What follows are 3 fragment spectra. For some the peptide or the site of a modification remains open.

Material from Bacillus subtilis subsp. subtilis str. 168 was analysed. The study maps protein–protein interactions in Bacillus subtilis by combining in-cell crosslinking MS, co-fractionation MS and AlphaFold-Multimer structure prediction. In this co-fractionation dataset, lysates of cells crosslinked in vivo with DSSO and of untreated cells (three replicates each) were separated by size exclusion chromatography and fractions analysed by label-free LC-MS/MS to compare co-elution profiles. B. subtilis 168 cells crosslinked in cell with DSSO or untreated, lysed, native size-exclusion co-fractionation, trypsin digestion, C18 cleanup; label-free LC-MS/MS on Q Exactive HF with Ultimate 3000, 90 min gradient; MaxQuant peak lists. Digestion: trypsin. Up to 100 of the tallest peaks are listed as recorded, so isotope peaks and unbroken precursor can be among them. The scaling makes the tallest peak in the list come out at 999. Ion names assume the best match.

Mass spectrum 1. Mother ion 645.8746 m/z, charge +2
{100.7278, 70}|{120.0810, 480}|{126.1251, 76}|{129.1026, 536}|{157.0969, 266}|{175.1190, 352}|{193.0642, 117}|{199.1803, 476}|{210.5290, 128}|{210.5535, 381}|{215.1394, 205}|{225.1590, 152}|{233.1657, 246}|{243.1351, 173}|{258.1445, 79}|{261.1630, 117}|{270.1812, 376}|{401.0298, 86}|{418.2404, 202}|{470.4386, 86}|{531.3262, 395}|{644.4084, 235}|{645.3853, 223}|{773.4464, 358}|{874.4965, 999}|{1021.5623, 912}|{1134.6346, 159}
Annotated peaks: none made
Possible peptides: no peptide assigned
Neutral mass: 1289.735 Da

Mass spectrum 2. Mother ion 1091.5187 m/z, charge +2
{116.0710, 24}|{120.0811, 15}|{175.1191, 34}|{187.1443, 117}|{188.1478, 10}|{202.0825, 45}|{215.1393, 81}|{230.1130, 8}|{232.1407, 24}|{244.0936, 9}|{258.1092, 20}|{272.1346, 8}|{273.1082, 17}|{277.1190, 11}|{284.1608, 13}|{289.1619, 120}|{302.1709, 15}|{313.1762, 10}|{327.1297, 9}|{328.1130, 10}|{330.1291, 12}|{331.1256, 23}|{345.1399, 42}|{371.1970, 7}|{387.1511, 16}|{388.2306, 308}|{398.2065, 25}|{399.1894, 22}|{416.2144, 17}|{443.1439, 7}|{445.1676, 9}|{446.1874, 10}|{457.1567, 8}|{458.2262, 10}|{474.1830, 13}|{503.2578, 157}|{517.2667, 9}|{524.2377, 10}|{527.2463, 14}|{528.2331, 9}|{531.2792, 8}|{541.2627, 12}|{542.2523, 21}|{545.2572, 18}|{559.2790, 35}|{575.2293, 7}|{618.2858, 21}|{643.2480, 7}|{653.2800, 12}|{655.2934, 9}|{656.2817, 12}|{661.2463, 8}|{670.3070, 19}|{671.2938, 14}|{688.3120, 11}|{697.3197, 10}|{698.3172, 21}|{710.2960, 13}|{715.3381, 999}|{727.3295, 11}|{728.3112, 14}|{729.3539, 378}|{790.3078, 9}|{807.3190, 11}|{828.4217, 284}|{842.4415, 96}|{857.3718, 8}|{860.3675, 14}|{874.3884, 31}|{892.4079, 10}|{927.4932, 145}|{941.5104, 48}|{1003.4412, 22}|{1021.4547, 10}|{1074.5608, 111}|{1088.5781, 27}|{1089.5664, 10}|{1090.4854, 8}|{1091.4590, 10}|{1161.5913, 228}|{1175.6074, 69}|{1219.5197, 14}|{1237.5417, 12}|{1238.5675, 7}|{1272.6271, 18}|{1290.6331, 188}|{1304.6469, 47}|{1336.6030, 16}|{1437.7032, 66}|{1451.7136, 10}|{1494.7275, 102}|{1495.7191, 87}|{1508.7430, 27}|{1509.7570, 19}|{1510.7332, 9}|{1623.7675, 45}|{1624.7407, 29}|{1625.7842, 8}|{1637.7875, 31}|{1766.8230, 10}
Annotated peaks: 120.0811 [imm. F] | 175.1191 [y1+] | 187.1443 [a2+] | 188.1478 [a2+ M+1] | 202.0825 [int(SN)] | 215.1393 [b2+] | 230.1130 [int(NE[+14.0157]-CO)] | 232.1407 [y2+] | 258.1092 [int(NE[+14.0157])] | 272.1346 [y3-NH3+] | 273.1082 [int(E[+14.0157]E)] | 277.1190 [int(FE)] | 284.1608 [b3-H2O+] | 289.1619 [y3+] | 302.1709 [b3+] | 327.1297 [int(SNE[+14.0157]-H2O)] | 328.1130 [int(PDD)] | 330.1291 [int(E[+14.0157]EG)] | 345.1399 [int(SNE[+14.0157])] | 387.1511 [int(NE[+14.0157]E)] | 388.2306 [y4+] | 398.2065 [b4-H2O+] | 399.1894 [b4-NH3+] | 416.2144 [b4+] | 458.2262 [int(LSNE[+14.0157])] | 474.1830 [int(SNE[+14.0157]E)] | 503.2578 [y5+] | 541.2627 [b5-H2O+] | 618.2858 [y6+] | 670.3070 [b6-H2O+] | 671.2938 [b6-NH3+] | 688.3120 [b6+] | 698.3172 [y7-NH3+] | 715.3381 [y7+] | 727.3295 [b7-H2O+] | 728.3112 [b7-NH3+] | 828.4217 [y8+] | 874.3884 [b8-H2O+] | 892.4079 [b8+] | 927.4932 [y9+] | 1003.4412 [b9-H2O+] | 1021.4547 [b9+] | 1074.5608 [y10+] | 1161.5913 [y11+] | 1237.5417 [b11-H2O+] | 1272.6271 [y12-H2O+] | 1290.6331 [y12+] | 1336.6030 [b12-H2O+] | 1437.7032 [y13+] | 1494.7275 [y14+] | 1495.7191 [y14+ M+1] | 1623.7675 [y15+] | 1766.8230 [y16+]
Possible peptides: {"TLSNE[+14.0157]EGFESFVIPDDVGGR": "likely", "TLSNEE[+14.0157]GFESFVIPDDVGGR": "unlikely"}
Source protein: Glucose-6-phosphate isomerase (pgi, P80860) | Neutral mass: 2181.023 Da

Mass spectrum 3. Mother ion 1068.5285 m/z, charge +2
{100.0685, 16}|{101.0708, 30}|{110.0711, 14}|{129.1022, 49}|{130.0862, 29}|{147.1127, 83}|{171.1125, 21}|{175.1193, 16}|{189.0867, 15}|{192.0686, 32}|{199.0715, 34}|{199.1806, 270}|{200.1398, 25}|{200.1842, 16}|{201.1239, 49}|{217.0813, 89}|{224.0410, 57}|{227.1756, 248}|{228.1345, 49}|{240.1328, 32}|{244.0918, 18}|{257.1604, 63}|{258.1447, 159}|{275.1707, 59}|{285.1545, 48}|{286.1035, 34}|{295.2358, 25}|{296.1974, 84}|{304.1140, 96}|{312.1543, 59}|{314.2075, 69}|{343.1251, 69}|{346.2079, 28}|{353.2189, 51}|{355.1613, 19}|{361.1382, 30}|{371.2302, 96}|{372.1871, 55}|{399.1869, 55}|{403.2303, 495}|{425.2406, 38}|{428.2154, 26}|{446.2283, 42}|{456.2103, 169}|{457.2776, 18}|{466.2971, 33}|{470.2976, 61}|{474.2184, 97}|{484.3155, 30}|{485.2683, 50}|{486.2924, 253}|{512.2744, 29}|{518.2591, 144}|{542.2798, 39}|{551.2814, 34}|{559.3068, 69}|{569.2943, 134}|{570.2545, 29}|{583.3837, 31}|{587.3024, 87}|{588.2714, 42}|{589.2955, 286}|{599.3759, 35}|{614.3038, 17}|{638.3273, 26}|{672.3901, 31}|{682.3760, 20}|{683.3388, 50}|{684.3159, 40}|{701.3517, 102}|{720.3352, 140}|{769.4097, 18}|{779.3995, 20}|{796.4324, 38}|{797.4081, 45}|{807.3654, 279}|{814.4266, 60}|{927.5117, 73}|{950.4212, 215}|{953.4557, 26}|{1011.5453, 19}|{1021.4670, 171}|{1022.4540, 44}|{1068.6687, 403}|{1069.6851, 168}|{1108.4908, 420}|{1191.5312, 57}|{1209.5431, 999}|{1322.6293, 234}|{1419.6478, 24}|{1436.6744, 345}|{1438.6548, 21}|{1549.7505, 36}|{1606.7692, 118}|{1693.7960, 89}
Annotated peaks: 101.0708 [imm. Q] | 129.1022 [y1-H2O+] | 130.0862 [y1-NH3+] | 147.1127 [y1+] | 171.1125 [int(GL)] | 189.0867 [int(TS)] | 199.0715 [int(SE-H2O)] | 199.1806 [a2+] | 200.1398 [int(LN-CO)] | 200.1842 [a2+ M+1] | 201.1239 [int(LS)] | 217.0813 [int(SE)] | 227.1756 [b2+] | 228.1345 [int(LN)] | 244.0918 [int(ADG)] | 257.1604 [y2-H2O+] | 258.1447 [y2-NH3+] | 275.1707 [y2+] | 285.1545 [int(GLN)] | 286.1035 [int(SES-H2O)] | 296.1974 [b3-H2O+] | 304.1140 [int(SES)] | 314.2075 [b3+] | 346.2079 [y3+] | 372.1871 [int(SGLN)] | 403.2303 [y4+] | 425.2406 [b4-H2O+] | 512.2744 [b5-H2O+] | 518.2591 [y5+] | 559.3068 [a6+] | 569.2943 [b6-H2O+] | 587.3024 [b6+] | 589.2955 [y6+] | 682.3760 [b7-H2O+] | 720.3352 [y7+] | 797.4081 [b8-NH3+] | 807.3654 [y8+] | 814.4266 [b8+] | 927.5117 [b9+] | 950.4212 [y9+] | 1011.5453 [b10-NH3+] | 1021.4670 [y10+] | 1108.4908 [y11+] | 1191.5312 [y12-H2O+] | 1209.5431 [y12+] | 1322.6293 [y13+] | 1419.6478 [y14-NH3+] | 1436.6744 [y14+] | 1549.7505 [y15+] | 1606.7692 [y16+] | 1693.7960 [y17+]
Possible peptides: {"ILSESGLNITSAE[+14.0157]SMADGAQK": "probable"}
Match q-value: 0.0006 | Source protein: Succinate--CoA ligase [ADP-forming] subunit beta (sucC, P80886) | Neutral mass: 2135.042 Da | Order not fixed by the main ion series: none